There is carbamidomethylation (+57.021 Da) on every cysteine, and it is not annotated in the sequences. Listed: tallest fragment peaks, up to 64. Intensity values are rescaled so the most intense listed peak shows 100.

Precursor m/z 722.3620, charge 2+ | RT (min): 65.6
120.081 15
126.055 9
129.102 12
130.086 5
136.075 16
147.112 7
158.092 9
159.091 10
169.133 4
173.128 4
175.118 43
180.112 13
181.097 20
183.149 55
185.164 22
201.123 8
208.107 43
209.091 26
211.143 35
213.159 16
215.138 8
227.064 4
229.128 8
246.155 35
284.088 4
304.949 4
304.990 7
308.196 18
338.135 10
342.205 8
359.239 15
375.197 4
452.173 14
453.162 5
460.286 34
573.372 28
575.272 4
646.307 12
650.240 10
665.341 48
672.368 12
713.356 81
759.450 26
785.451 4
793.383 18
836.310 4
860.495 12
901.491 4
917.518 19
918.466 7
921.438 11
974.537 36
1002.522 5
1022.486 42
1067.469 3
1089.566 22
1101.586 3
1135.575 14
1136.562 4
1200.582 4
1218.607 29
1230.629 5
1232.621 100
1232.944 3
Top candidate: QPEN(deam)GGTWLTLAR (very strong, 99%)
Elemental formula: C63H98N18O21 | Precursor mass error: -4.1 ppm | Share of listed intensity explained: 46% | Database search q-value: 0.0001 | Protein: Inactive serine/threonine-protein kinase TEX14 (Tex14, Q7M6U3) | Location: 809-821 | Protein's organism: Mus musculus | Precursor neutral mass: 1442.709 Da | Order not shown by the fragments: Q1-P2
Annotated peaks: 713.36 is precursor-H2O++ | 175.12 is y1 | 208.11 is b2-H2O | 974.54 is y9 | 246.16 is y2 | 460.29 is y4 | 1218.61 is y11 | 573.37 is y5 | 759.45 is y6 | 209.09 is b2-NH3 | 1089.57 is y10 | 917.52 is y8 | 359.24 is y3 | 452.17 is b4-H2O | 860.50 is y7 | 338.14 is b3-NH3 | 159.09 is immonium W | 158.09 is y1-NH3 | 215.14 is internal LT | 229.13 is y2-NH3 | 453.16 is b4-NH3 | 1067.47 is b10-H2O

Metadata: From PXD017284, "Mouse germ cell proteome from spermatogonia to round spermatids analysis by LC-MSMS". Material from Mus musculus was analysed. Conditions of this sample: material: male germ cells; fraction: fraction 2. Cleavage enzyme: trypsin. The peptide ions were fragmented by HCD; the mass spectrometer was Q Exactive HF.